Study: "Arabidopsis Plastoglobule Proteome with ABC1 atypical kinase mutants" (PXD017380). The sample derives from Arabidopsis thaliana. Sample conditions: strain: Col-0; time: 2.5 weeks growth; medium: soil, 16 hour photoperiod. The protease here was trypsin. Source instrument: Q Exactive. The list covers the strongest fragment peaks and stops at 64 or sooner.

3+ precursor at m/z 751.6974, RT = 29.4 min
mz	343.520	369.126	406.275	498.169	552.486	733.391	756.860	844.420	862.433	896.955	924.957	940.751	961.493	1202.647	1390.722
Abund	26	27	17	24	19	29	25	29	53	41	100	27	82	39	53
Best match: ESSTGSGAWSTQLVESQNEKK (confidence 90%)
Mods: none
Formula: C93H149N27O38
Monoisotopic mass: 2252.0557 Da
Cleavages seen: 6 of 20
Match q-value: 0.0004
Neutral mass: 2252.070 Da
Identified fragments:
733.391 y6
844.420 y7-H2O
862.433 y7
924.957 y17++
961.493 y8
1202.647 y10
1390.722 y12